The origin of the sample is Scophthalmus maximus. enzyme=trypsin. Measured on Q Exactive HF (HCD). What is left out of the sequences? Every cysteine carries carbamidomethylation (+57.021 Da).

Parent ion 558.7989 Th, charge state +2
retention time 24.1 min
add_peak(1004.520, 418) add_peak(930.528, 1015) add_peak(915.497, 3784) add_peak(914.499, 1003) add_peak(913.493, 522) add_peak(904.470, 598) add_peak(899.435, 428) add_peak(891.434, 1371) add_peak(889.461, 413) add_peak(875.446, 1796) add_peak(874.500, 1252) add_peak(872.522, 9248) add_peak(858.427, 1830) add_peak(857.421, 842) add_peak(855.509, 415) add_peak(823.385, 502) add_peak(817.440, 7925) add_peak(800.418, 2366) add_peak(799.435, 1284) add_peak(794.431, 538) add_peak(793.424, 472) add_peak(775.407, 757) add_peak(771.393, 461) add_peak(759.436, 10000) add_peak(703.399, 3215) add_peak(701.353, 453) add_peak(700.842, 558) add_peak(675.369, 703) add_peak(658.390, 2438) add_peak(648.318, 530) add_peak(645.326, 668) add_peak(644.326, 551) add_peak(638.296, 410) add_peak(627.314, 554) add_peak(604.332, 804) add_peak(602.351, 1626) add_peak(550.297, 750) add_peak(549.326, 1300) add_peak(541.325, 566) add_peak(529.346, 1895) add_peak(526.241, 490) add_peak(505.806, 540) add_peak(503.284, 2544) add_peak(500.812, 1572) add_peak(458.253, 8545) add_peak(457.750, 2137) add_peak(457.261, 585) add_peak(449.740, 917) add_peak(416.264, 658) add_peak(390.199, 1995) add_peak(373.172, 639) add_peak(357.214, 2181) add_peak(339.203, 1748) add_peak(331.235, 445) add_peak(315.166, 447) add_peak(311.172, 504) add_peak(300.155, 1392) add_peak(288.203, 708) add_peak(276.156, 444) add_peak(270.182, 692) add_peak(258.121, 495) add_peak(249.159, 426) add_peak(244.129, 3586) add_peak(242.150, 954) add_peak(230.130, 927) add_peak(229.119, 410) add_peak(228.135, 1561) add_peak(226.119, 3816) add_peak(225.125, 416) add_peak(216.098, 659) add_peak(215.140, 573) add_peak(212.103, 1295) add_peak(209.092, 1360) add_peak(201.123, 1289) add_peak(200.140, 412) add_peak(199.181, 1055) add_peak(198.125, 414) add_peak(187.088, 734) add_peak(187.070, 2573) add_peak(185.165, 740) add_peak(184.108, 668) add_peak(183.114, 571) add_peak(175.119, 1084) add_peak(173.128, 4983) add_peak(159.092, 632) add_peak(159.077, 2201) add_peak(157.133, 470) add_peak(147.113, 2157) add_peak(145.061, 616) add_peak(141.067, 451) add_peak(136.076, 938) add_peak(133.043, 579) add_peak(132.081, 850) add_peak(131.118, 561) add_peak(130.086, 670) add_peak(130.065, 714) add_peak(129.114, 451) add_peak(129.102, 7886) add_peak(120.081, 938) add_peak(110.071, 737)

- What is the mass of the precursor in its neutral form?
  Neutral mass: 1115.583 Da; formula: (m/z − 1.00728) × 2.

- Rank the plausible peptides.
  DAINTVINEK
Confidence: confident, 99%
Also possible: none in contention

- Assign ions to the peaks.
  129.102: y1-H2O
130.086: y1-NH3
147.113: y1
159.077: a2
187.070: b2
276.156: y2
300.155: b3
315.166: internal NTV
373.172: y3-NH3
390.199: y3
503.284: y4
602.351: y5
703.399: y6
799.435: y7-H2O
800.418: y7-NH3
817.440: y7
913.493: y8-NH3
930.528: y8

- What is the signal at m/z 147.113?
  The ion at m/z 147.113 is y1, corresponding to the last residue (K), charge 1+.